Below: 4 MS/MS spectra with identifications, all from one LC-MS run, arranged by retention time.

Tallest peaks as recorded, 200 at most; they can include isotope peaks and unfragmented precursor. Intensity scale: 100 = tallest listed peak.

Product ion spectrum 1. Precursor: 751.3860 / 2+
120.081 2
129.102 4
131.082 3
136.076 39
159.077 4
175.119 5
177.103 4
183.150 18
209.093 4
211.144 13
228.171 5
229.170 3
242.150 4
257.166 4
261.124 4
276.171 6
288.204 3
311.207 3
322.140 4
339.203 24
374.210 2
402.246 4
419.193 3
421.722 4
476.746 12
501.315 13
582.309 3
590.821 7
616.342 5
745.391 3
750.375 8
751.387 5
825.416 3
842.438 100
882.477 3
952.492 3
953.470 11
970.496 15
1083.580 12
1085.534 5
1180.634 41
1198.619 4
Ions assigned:
- 842.438: y(7)
- 1180.634: y(10)
- 136.076: imm Y
- 339.203: internal PLQ
- 183.150: internal PL-CO
- 970.496: y(8)
- 501.315: y(4)
- 211.144: internal PL
- 476.746: y(8)-H2O(2+)
- 1083.580: y(9)
- 953.470: y(8)-NH3
- 590.821: y(10)(2+)
- 751.387: parent(2+)
- 175.119: y(1)
- 616.342: y(5)
- 322.140: b(3)
- 402.246: y(3)
- 421.722: y(7)(2+)
- 159.077: b(2)
- 261.124: internal YP
- 242.150: internal LQ
- 288.204: y(2)
- 419.193: b(4)
- 745.391: y(6)
- 825.416: y(7)-NH3
- 131.082: a(2)
- 952.492: y(8)-H2O
- 582.309: y(10)-NH3(2+)
- 374.210: internal YPL
Shortlist:
- SAYPLQPEDVNLR (0.99)

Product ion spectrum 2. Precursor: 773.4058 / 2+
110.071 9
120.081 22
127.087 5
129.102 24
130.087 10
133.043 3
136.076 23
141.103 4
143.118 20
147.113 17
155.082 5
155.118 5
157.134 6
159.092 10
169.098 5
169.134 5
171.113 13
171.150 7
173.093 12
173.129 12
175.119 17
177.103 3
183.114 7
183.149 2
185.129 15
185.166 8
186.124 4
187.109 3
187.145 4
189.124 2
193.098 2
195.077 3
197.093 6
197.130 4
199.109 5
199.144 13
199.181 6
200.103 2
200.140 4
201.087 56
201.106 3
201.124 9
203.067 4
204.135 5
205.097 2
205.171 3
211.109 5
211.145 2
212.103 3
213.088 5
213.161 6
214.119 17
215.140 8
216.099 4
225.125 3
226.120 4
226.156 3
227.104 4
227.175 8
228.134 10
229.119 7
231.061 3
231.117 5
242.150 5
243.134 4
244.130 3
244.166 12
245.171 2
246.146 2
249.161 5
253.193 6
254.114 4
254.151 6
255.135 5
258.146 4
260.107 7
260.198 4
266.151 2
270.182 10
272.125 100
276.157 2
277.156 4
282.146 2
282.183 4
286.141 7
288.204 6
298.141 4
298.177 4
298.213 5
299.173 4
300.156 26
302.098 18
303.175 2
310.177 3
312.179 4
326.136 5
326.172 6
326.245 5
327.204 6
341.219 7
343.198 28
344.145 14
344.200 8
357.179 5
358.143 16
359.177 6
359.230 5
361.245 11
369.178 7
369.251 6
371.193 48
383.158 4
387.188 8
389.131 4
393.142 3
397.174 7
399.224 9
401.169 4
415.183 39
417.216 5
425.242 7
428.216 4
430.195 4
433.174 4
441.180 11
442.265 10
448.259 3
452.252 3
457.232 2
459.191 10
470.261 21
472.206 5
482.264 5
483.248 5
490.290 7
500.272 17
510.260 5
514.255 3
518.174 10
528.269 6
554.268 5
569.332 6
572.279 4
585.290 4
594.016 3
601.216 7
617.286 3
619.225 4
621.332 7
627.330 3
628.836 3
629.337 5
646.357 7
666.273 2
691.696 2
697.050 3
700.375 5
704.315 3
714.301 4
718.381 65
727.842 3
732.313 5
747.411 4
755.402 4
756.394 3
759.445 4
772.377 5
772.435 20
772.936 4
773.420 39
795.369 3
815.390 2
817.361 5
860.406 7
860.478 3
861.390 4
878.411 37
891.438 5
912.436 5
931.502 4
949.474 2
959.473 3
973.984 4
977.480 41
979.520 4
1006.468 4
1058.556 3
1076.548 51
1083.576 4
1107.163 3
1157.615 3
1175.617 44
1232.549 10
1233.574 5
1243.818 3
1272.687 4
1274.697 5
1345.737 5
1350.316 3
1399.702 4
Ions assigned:
- 272.125: b(3)
- 718.381: y(6)
- 201.087: b(2)
- 1076.548: y(9)
- 371.193: b(4)
- 1175.617: y(10)
- 977.480: y(8)
- 878.411: y(7)
- 343.198: a(4)
- 300.156: internal EAV
- 129.102: y(1)-H2O
- 470.261: b(5)
- 143.118: internal AV-CO
- 147.113: y(1)
- 358.143: internal PME
- 199.144: internal VV
- 171.113: internal AV
- 173.093: a(2)
- 361.245: y(3)
- 442.265: a(5)
- 270.182: internal AVV
- 130.087: y(1)-NH3
- 518.174: internal C[Carbamidomethyl]PME
- 459.191: internal PMET
- 399.224: internal EAVV
- 344.200: a(4) M+1
- 215.140: internal TI
- 171.150: internal VV-CO
- 260.107: internal VC[Carbamidomethyl]
- 490.290: y(4)
- 860.406: y(7)-H2O
- 621.332: y(5)
- 359.177: internal VVC[Carbamidomethyl]
- 369.251: internal AVVV
- 569.332: b(6)
- 700.375: y(6)-H2O
- 1274.697: y(11)
- 298.213: internal VVV
- 629.337: y(11)-NH3(2+)
- 572.279: internal PMETI
- 254.114: b(3)-H2O
- 260.198: y(2)
- 1399.702: b(13)
- 389.131: internal C[Carbamidomethyl]PM
- 197.130: internal TI-H2O
- 861.390: y(7)-NH3
- 187.145: internal TI-CO
- 628.836: y(11)-H2O(2+)
- 1157.615: y(10)-H2O
- 133.043: imm C(cam)
- 959.473: y(8)-H2O
- 452.252: b(5)-H2O
- 244.130: a(3)
- 282.146: internal EAV-H2O
Shortlist:
- AEAVVVVC[Carbamidomethyl]PMETIK (0.99)

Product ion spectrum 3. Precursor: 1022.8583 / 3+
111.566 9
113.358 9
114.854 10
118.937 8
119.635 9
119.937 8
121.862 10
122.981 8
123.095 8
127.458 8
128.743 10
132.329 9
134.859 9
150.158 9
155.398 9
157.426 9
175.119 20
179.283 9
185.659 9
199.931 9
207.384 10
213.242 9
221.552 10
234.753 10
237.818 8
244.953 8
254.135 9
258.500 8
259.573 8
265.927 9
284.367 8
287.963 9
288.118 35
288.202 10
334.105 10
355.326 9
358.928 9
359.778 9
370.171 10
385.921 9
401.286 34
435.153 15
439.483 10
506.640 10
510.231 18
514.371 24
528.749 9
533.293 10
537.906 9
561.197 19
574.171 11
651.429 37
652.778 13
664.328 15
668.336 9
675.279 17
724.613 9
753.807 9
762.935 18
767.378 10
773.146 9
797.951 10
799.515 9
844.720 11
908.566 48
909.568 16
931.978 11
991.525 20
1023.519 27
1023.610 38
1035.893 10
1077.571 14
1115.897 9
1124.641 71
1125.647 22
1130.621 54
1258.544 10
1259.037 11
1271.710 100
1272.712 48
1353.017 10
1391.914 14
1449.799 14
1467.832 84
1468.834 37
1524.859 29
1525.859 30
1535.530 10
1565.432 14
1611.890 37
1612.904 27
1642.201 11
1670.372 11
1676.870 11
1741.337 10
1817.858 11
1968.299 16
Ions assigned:
- 1271.710: y(11)
- 1467.832: y(13)
- 1124.641: y(10)
- 1272.712: y(11) M+1
- 908.566: y(8)
- 1611.890: y(15)
- 1468.834: y(13) M+1
- 651.429: y(5)
- 288.118: internal TGE
- 401.286: y(3)
- 1525.859: y(14) M+1
- 1524.859: y(14)
- 1612.904: y(15) M+1
- 514.371: y(4)
- 1125.647: y(10) M+1
- 175.119: y(1)
- 762.935: y(14)(2+)
- 909.568: y(8) M+1
- 288.202: y(2)
Shortlist:
- FEDASFALRTGEMSGPVFTDSGIHIILR (0.90)

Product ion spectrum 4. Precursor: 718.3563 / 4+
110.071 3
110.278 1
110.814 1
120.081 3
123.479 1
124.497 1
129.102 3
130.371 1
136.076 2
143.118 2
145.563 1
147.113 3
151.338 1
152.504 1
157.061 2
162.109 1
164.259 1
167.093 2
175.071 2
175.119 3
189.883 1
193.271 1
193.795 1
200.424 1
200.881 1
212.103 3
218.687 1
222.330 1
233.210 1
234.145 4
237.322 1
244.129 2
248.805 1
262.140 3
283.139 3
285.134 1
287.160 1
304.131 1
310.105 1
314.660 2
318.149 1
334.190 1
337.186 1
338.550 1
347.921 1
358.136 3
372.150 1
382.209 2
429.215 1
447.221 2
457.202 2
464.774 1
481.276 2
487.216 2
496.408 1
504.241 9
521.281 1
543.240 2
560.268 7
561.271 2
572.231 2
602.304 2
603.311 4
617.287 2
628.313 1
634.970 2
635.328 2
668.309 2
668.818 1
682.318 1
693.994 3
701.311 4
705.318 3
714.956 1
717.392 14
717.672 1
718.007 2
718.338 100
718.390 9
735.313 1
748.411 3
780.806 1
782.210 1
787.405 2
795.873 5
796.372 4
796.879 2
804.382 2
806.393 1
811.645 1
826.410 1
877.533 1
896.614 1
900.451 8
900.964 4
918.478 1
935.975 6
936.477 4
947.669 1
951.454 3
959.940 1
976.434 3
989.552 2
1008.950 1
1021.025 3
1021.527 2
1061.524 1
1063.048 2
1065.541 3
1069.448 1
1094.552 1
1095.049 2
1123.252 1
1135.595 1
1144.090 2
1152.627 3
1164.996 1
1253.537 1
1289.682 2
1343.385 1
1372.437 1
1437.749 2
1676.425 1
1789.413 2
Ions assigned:
- 900.451: y(14)(2+)
- 935.975: y(15)(2+)
- 936.477: b(10)-CH4SO
- 120.081: imm F
- 110.071: imm H
- 748.411: y(6)
- 175.119: y(1)
- 283.139: internal PNA
- 1152.627: y(9)
- 1021.025: y(17)(2+)
- 382.209: internal PNAV
- 635.328: y(5)
- 787.405: y(12)(2+)
- 175.071: a(2)
- 1289.682: y(10)
- 136.076: imm Y
- 1144.090: y(19)(2+)
- 481.276: internal PNAVV
- 1095.049: y(18)(2+) M+1
- 989.552: y(8)
- 1021.527: y(17)(2+) M+1
- 521.281: y(4)
- 318.149: internal M[Oxidation]GL
- 1094.552: y(18)(2+)
- 304.131: internal VM[Oxidation]G
- 1135.595: y(9)-NH3
- 628.313: internal PNAVVM[Oxidation]
Shortlist:
- SDPNAVVM[Oxidation]GLAPEHFHYQILNQAFR (0.99)

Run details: In terms of species, the sample is from Homo sapiens. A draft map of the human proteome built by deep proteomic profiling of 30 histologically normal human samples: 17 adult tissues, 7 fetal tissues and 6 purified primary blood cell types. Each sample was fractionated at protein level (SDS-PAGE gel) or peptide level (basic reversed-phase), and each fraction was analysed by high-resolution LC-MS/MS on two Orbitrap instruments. Fragment ions were generated by HCD.